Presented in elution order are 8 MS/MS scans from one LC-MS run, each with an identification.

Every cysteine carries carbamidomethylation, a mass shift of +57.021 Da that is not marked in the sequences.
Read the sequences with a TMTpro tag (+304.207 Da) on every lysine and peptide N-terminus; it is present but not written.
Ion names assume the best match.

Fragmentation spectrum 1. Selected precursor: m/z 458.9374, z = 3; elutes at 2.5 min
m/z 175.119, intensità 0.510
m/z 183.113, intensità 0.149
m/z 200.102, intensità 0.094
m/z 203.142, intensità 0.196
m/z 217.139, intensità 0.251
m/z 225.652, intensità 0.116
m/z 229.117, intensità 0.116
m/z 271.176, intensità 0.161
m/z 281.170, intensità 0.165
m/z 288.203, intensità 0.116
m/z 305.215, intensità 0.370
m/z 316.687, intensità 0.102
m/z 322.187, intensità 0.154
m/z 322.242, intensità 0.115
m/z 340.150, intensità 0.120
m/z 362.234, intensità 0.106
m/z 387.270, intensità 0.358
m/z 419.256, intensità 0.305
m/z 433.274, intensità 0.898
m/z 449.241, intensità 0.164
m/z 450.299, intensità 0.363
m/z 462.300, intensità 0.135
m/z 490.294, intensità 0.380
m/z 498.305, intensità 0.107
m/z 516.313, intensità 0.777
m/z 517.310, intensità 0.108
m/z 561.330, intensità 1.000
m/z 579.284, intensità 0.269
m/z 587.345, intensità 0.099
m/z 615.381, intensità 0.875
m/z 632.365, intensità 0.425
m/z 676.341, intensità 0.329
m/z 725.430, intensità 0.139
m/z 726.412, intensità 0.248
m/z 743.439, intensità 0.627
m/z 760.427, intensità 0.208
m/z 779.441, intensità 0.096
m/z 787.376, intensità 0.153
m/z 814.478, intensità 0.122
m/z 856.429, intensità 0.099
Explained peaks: y1 = 175.12, y2 = 288.20, y3 = 387.27, y4 = 516.31, y5 = 615.38, y6 = 743.44, y7 = 814.48, b1 = 433.27, b2 = 561.33, b3 = 632.37, b4 = 760.43, y2-NH3 = 271.18, y4-H2O = 498.31, y6-H2O = 725.43, y6-NH3 = 726.41, internal QA = 200.10, internal VE = 229.12, intact tag = 305.22
Candidates, best first:
1. QQAQVEVIR, probability 99%
Mods: only the fixed ones
Precursor mass error: -3.5 ppm
Bond coverage: 8 of 8
Measured neutral mass: 1373.790 Da
Residues the ladder does not order: none

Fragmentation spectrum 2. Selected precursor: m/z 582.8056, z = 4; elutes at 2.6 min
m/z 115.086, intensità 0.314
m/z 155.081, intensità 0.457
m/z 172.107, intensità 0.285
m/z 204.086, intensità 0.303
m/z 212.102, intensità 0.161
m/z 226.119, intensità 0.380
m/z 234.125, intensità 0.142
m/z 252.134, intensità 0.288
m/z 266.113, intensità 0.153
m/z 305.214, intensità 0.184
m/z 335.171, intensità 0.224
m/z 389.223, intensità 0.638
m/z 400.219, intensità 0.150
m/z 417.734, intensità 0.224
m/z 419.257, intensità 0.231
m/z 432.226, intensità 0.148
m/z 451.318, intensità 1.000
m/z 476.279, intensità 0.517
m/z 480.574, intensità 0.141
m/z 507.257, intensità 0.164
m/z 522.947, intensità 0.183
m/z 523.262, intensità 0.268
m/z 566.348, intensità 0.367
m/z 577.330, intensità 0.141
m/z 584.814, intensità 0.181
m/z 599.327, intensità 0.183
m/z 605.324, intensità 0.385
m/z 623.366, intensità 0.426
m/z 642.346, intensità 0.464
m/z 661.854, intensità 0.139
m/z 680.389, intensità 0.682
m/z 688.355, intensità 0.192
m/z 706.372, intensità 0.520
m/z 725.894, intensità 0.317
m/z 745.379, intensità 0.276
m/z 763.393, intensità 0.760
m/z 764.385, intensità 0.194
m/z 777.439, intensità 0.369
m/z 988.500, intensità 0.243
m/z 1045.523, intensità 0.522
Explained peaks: y1 = 451.32, y2 = 566.35, y3 = 623.37, y4 = 680.39, y5 = 777.44, y5^2 = 389.22, y6^2 = 417.73, y11^2 = 642.35, b1 = 419.26, b2 = 476.28, b3 = 605.32, b4 = 706.37, b5 = 763.39, b7 = 988.50, b8 = 1045.52, y10-H2O^2 = 584.81, y12-H2O^2 = 661.85, y13-H2O^2 = 725.89, b4-H2O = 688.36, b5-H2O = 745.38, a3 = 577.33, internal GP = 155.08, internal GPG = 212.10, internal PQ = 226.12, internal GPP = 252.13, internal PPGPTG = 507.26, intact tag = 305.21
Candidates, best first:
1. NGETGPQGPPGPTGPGGDK, probability 99%
Mods: only the fixed ones
Precursor mass error: -3.0 ppm
Bond coverage: 13 of 18
Measured neutral mass: 2327.193 Da
Residues the ladder does not order: P6-Q7, P9-T13

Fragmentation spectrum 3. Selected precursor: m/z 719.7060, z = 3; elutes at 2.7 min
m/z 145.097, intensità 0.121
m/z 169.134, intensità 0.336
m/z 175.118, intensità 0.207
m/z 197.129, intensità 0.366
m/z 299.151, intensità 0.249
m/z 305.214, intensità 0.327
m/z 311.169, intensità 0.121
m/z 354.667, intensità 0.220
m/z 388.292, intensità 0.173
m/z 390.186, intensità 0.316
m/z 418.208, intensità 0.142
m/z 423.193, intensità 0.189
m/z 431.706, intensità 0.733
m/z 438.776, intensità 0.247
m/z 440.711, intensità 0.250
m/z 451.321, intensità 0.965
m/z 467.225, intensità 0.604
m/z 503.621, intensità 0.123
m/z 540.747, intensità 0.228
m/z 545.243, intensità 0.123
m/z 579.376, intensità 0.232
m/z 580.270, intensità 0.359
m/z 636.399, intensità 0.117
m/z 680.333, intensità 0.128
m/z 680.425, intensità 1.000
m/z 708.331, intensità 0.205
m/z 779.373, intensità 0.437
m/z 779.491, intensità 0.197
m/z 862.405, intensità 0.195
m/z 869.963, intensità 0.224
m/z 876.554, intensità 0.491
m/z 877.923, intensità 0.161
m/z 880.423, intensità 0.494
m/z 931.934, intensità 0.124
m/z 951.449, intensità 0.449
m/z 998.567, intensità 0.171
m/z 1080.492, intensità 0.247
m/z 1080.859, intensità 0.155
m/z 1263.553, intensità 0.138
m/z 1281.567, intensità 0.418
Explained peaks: y1 = 451.32, y2 = 579.38, y3 = 680.43, y4 = 779.49, y5 = 876.55, y5^2 = 438.78, b2 = 580.27, b3 = 708.33, b4 = 779.37, b5 = 880.42, b6 = 951.45, b7 = 1080.49, b9 = 1281.57, b5-H2O = 862.41, b9-H2O = 1263.55, a3 = 680.33, internal PV-CO = 169.13, internal PV = 197.13, internal NPV = 311.17, intact tag = 305.21
Candidates, best first:
1. CDQATAESNPVTQK, probability 99%
Mods: only the fixed ones
Precursor mass error: -3.1 ppm
Bond coverage: 11 of 13
Measured neutral mass: 2156.096 Da
Residues the ladder does not order: C1-D2, S8-N9

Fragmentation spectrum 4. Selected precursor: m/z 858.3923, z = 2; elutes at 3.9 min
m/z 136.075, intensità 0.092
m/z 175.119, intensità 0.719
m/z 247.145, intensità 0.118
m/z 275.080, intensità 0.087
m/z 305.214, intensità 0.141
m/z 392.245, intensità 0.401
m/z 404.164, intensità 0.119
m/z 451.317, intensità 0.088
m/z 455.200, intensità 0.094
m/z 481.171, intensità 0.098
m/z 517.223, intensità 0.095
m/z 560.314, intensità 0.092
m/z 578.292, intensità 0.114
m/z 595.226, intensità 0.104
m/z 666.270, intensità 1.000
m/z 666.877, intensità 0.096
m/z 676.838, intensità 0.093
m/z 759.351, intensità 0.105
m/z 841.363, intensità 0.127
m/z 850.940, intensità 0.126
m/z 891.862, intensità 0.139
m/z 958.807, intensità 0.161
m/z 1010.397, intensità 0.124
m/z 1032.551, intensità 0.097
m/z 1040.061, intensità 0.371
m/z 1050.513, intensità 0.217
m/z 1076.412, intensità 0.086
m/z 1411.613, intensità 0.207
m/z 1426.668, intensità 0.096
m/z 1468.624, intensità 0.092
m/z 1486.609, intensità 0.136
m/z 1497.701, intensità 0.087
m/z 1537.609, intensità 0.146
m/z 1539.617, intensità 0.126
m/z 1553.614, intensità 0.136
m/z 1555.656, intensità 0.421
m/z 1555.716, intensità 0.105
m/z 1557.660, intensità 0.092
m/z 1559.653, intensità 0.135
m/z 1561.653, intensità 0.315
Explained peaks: y1 = 175.12, y6 = 666.27, y10 = 1010.40, b1 = 392.25, b7 = 1050.51, y3-NH3 = 404.16, b2-H2O = 560.31, intact tag = 305.21
Candidates, best first:
1. SWQGTADGGMMDR, probability 90%
Mods: only the fixed ones
Precursor mass error: -1.6 ppm
Bond coverage: 4 of 12
Measured neutral mass: 1714.770 Da
Residues the ladder does not order: W2-Q3, G4-D7, G8-D12

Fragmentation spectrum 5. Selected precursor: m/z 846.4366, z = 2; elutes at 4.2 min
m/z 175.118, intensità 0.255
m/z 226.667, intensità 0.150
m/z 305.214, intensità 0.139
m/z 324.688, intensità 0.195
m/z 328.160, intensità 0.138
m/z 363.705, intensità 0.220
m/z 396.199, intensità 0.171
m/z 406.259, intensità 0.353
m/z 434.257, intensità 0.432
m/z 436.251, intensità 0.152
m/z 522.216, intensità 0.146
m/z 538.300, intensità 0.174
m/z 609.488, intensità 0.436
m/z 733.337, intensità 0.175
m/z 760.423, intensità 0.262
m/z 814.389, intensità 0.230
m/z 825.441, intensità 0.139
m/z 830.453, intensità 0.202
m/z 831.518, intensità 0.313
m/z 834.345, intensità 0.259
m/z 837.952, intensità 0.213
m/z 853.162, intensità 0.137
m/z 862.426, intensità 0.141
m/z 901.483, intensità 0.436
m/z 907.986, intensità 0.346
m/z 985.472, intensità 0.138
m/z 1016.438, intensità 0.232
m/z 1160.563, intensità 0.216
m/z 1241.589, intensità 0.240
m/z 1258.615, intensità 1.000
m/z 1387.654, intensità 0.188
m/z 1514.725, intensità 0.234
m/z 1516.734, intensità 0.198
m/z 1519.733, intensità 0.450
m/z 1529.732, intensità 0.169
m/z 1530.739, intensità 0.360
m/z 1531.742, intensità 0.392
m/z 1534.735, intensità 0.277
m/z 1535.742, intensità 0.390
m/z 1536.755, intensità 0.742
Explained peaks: y1 = 175.12, y8 = 830.45, y9 = 901.48, y12 = 1258.62, b1 = 434.26, b5 = 862.43, y12-NH3 = 1241.59, a1 = 406.26, internal AQGA = 328.16, intact tag = 305.21
Candidates, best first:
1. EPMEALNTAQGAR, probability 90%
Mods: only the fixed ones
Precursor mass error: -2.8 ppm
Bond coverage: 4 of 12
Measured neutral mass: 1690.859 Da
Residues the ladder does not order: P2-E4, L6-A12

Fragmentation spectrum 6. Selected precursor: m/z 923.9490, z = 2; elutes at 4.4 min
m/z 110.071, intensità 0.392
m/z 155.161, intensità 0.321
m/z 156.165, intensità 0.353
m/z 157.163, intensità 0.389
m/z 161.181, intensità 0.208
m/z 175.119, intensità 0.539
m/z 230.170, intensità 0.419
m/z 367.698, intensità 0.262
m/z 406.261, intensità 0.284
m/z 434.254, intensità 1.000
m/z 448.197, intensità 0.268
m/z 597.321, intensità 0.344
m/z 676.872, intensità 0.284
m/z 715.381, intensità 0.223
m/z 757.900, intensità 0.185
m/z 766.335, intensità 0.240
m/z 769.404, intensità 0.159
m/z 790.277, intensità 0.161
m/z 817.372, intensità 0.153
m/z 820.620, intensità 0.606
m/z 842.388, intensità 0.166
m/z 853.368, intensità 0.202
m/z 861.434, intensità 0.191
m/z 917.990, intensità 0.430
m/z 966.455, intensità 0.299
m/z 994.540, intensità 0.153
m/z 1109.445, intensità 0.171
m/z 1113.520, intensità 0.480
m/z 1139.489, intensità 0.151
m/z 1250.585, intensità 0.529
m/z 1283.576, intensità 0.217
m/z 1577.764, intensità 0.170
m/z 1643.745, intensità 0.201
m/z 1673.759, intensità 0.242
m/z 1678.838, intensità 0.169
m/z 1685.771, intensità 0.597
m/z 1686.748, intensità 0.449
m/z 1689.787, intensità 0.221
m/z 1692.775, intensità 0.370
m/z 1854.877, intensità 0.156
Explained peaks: y1 = 175.12, y6 = 766.34, y7 = 853.37, y8 = 966.46, y9 = 1113.52, y10 = 1250.59, b1 = 434.25, b2 = 597.32, b5 = 994.54, a1 = 406.26, internal YHF = 448.20, imm. H = 110.07
Candidates, best first:
1. EYHFISTEEMTR, probability 99%
Mods: only the fixed ones
Precursor mass error: -3.1 ppm
Bond coverage: 7 of 11
Measured neutral mass: 1845.883 Da
Residues the ladder does not order: T7-T11

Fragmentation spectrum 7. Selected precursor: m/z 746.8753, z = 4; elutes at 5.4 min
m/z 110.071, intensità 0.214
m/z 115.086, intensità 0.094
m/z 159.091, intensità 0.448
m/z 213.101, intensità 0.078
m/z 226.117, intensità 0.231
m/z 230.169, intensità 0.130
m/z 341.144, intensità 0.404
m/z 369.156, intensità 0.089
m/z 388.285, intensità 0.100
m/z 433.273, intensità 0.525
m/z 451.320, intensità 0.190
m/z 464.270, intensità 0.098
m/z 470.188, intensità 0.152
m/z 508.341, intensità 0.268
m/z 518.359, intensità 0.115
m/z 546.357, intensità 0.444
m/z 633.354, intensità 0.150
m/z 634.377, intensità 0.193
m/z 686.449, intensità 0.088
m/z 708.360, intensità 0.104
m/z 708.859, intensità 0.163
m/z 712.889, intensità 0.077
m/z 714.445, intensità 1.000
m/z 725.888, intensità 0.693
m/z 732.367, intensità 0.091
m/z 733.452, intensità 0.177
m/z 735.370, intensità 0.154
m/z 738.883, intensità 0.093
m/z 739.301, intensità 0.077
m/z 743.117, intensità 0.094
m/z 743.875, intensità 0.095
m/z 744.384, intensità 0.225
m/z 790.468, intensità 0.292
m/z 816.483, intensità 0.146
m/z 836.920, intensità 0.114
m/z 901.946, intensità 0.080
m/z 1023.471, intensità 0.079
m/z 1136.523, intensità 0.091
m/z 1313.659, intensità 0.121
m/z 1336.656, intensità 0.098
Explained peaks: y1 = 451.32, y2 = 508.34, y4 = 733.45, y5 = 790.47, y6^2 = 464.27, y11^2 = 708.36, y12^2 = 743.88, y13^2 = 836.92, y16^2 = 1023.47, b1 = 433.27, b2 = 546.36, b4 = 714.45, y12-NH3^2 = 735.37, a2 = 518.36, a4 = 686.45, internal PQ = 226.12, internal PQD = 341.14, internal PQDE = 470.19, imm. H = 110.07, imm. W = 159.09, y11^2+i = 708.86
Candidates, best first:
1. QLPAPQDEEWASSDAQHGPQGK, probability 99%
Mods: only the fixed ones
Precursor mass error: -6.7 ppm
Bond coverage: 12 of 21
Measured neutral mass: 2983.472 Da
Residues the ladder does not order: P3-A4, P5-Q6, D7-E9, S12-Q16, P19-Q20

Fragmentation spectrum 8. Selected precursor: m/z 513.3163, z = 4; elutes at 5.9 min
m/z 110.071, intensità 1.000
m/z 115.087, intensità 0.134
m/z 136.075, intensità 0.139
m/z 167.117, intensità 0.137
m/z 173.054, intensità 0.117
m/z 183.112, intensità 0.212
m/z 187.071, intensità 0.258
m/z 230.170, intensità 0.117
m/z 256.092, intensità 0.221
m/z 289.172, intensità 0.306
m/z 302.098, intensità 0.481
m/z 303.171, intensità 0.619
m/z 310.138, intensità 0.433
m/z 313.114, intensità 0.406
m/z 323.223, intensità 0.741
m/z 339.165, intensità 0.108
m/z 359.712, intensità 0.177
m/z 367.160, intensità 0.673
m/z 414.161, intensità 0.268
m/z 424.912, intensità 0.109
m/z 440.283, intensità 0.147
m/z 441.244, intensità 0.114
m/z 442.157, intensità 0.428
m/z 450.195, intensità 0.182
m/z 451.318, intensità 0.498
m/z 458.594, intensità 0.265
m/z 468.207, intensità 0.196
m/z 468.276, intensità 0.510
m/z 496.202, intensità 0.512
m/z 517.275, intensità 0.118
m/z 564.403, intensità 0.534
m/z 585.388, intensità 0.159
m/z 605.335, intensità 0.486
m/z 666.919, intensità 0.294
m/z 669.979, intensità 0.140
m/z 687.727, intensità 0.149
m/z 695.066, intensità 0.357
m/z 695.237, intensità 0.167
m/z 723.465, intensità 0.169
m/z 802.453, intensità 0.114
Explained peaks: y1 = 451.32, y2 = 564.40, y5^2 = 440.28, y9^2 = 666.92, y10^2 = 723.47, b1 = 468.28, b2 = 605.34, b2^2 = 303.17, b3^2 = 359.71, b9^3 = 458.59, imm. H = 110.07, imm. Y = 136.08
Candidates, best first:
1. YHLTPVRMAIIK, probability 99%
Mods: only the fixed ones
Precursor mass error: -2.8 ppm
Bond coverage: 7 of 11
Measured neutral mass: 2049.236 Da
Residues the ladder does not order: T4-R7, M8-A9

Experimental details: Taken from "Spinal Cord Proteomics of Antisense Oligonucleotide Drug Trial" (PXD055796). Taxonomy: Homo sapiens. Sample conditions: run type: fraction series; material: spinal cord tissue; extract: high-pH reversed-phase peptide fraction; fraction: 57. Cleaved with trypsin. The instrument in this experiment was Orbitrap Astral; ions were fragmented by HCD.